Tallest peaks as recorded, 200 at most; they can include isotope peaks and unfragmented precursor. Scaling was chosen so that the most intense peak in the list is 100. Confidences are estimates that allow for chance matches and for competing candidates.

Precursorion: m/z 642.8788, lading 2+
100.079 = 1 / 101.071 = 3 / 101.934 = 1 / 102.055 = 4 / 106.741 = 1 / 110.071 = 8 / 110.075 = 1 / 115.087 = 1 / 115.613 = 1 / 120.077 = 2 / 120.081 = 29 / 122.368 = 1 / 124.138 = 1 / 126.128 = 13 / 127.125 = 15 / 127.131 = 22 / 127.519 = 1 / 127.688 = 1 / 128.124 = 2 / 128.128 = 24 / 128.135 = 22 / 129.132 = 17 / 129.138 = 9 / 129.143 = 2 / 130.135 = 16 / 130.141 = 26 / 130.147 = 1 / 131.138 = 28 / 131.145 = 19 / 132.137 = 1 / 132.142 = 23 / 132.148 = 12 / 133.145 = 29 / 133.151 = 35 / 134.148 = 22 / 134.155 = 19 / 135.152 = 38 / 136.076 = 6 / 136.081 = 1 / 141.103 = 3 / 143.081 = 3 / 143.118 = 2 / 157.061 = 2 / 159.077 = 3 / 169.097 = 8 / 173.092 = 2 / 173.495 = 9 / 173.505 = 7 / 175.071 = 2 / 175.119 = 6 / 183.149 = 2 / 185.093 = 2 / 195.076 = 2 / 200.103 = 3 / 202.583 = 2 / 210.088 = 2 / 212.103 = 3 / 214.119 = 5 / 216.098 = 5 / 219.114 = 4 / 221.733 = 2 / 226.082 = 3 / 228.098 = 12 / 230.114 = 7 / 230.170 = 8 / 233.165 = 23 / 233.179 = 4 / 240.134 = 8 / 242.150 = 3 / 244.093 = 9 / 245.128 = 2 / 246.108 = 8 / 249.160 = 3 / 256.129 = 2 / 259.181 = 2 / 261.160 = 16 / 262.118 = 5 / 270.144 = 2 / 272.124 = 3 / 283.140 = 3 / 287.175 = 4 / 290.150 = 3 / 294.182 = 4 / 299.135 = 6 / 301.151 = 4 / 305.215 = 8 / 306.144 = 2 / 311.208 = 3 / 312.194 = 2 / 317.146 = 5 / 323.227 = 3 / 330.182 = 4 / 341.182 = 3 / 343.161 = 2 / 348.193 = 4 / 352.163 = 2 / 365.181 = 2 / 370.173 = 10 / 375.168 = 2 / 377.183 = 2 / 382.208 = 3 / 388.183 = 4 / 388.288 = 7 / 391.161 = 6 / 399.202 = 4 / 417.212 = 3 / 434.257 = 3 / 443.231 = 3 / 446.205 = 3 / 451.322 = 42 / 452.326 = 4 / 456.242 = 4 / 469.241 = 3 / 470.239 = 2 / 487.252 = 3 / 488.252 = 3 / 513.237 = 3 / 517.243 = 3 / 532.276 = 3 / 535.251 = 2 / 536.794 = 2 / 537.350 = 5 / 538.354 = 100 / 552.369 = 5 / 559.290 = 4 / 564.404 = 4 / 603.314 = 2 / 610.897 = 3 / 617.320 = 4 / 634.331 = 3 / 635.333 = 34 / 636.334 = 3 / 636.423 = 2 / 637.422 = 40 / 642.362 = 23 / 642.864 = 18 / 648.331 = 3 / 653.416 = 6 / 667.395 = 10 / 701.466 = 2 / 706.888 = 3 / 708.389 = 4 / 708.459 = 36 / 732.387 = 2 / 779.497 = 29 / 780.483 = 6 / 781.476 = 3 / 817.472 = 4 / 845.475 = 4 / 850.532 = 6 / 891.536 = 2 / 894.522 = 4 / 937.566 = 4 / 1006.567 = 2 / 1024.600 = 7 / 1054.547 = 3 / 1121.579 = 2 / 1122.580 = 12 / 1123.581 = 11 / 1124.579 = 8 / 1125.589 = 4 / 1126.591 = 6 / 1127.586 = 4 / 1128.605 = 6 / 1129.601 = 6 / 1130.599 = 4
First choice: FLSSAAAVSK(tmtpro)
Conf.: near certain, 99%
PTMs: a TMTpro tag on K10 | Formula: C52[13C]7H98N12[15N]2O17 | Matched intensity: 63% | Bonds covered: 8 of 9 | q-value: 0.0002 | Protein: Multifunctional protein CAD (Cad, B2RQC6) | Protein positions: 1110-1119 | Species: Mus musculus | Neutral mass: 1283.743 Da
Explained peaks: 115.09 -> internal AA-CO, 120.08 -> imm(F), 126.13 -> reporter, 127.13 -> reporter, 127.13 -> reporter, 128.12 -> reporter, 128.13 -> reporter, 128.14 -> reporter, 129.13 -> reporter, 129.14 -> reporter, 129.14 -> reporter, 130.14 -> reporter, 130.14 -> reporter, 130.15 -> reporter, 131.14 -> reporter, 131.15 -> reporter, 132.14 -> reporter, 132.14 -> reporter, 132.15 -> reporter, 133.15 -> reporter, 133.15 -> reporter, 134.15 -> reporter, 134.16 -> reporter, 135.15 -> reporter, 143.08 -> internal AA, 157.06 -> internal SS-H2O, 159.08 -> internal SA, 175.07 -> internal SS, 212.10 -> internal SAA-H2O, 214.12 -> internal AAA, 228.10 -> internal SSA-H2O, 230.11 -> internal SAA, 233.17 -> a2, 242.15 -> internal AAV, 246.11 -> internal SSA, 261.16 -> b2, 301.15 -> internal SAAA, 305.22 -> whole tag, 317.15 -> internal SSAA, 330.18 -> b3-H2O, 348.19 -> b3, 417.21 -> b4-H2O, 451.32 -> y1, 452.33 -> y1 M+1, 488.25 -> b5-H2O, 538.35 -> y2, 559.29 -> b6-H2O, 637.42 -> y3, 648.33 -> b7, 708.46 -> y4, 779.50 -> y5, 850.53 -> y6, 937.57 -> y7, 1024.60 -> y8

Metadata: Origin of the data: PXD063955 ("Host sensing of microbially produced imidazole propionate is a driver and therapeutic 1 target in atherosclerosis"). Biological source: Mus musculus. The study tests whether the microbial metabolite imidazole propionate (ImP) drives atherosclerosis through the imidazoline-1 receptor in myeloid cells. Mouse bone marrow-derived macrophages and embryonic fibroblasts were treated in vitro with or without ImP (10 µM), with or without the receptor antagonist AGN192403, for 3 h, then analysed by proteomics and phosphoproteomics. Digestion was done with trypsin. The peptide ions were fragmented by HCD; the mass spectrometer was Orbitrap Fusion.